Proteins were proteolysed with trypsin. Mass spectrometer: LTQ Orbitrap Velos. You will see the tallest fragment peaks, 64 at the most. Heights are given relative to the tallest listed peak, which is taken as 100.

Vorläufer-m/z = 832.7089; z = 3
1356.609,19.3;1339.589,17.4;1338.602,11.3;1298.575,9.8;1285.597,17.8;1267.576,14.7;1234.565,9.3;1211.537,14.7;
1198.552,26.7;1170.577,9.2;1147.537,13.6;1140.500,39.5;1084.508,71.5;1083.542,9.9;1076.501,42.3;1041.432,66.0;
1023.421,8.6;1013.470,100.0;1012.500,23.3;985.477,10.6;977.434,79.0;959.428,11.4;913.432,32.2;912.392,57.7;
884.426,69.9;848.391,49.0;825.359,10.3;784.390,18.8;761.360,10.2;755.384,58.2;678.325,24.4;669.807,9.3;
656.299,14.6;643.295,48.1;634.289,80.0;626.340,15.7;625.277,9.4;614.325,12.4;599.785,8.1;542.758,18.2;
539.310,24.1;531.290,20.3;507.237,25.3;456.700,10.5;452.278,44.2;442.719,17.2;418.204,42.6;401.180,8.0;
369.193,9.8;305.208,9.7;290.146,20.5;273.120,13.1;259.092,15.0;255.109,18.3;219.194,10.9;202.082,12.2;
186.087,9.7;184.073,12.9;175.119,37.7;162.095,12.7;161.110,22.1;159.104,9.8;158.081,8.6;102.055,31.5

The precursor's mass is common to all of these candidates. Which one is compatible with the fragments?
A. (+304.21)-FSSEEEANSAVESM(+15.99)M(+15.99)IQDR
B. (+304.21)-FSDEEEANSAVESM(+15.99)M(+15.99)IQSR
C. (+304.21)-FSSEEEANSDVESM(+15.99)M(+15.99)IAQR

Candidate A.

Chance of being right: 99%
Peak identities: 175.119 [y1], 290.146 [y2], 418.204 [y3], 531.290 [y4], 678.325 [y5], 825.359 [y6], 912.392 [y7], 456.700 [y7++], 1041.432 [y8], 1140.500 [y9], 1211.537 [y10], 1298.575 [y11], 452.278 [b1], 539.310 [b2], 626.340 [b3], 755.384 [b4], 884.426 [b5], 1013.470 [b6], 1084.508 [b7], 1198.552 [b8], 1285.597 [b9], 1356.609 [b10], 273.120 [y2-NH3], 401.180 [y3-NH3], 614.325 [y5-CH4SO], 761.360 [y6-CH4SO], 848.391 [y7-CH4SO], 977.434 [y8-CH4SO], 1023.421 [y8-H2O], 1076.501 [y9-CH4SO], 1147.537 [y10-CH4SO], 1234.565 [y11-CH4SO], 1267.576 [b9-H2O], 1338.602 [b10-H2O], 1339.589 [b10-NH3], 985.477 [a6], 184.073 [internal NS-H2O], 186.087 [internal AN], 202.082 [internal NS], 259.092 [internal EE], 102.055 [immonium E]